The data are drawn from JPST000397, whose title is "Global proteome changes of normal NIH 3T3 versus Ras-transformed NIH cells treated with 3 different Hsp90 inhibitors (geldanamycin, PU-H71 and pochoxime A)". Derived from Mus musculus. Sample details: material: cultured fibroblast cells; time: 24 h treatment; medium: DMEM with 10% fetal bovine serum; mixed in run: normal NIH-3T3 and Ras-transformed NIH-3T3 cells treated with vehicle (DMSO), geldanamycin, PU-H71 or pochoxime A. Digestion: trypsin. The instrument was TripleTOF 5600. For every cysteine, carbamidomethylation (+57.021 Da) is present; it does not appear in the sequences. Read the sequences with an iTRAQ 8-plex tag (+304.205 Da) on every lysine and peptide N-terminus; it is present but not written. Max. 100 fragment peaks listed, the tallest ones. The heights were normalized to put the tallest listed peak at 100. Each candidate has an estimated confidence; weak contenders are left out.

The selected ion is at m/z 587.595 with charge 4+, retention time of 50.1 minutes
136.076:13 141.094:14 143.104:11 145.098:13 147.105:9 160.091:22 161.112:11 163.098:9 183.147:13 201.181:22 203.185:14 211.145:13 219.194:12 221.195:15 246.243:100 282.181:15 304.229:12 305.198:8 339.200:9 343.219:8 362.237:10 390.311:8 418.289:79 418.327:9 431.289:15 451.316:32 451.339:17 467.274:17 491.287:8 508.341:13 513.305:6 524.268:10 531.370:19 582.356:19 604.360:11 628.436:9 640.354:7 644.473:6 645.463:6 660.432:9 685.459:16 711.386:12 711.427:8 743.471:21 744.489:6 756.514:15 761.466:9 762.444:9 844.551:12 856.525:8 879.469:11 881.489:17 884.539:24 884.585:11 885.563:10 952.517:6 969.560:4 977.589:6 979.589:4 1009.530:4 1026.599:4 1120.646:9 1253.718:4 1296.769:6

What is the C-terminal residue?
K, lysine.

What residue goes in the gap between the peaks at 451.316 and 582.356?
Spacing 131.040 -> methionine (M), residue mass 131.040.

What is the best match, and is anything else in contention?
LPIGAQPLAMVAGLEMK
Chance of being right: 99%
Alternative assignments: none

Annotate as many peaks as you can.
418.29 = b1, 451.32 = y1, 884.54 = b6, 582.36 = y2, 881.49 = y5, 685.46 = b4, 282.18 = int. PLA, 711.39 = y3, 339.20 = int. QPL, 628.44 = b3, 1296.77 = b10

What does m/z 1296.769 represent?
At m/z 1296.769 the ion is b10, which denotes the first 10 residues (LPIGAQPLAM), charge 1+.

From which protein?
Inositol polyphosphate 5-phosphatase OCRL (Ocrl, Q6NVF0), residues 5 to 21.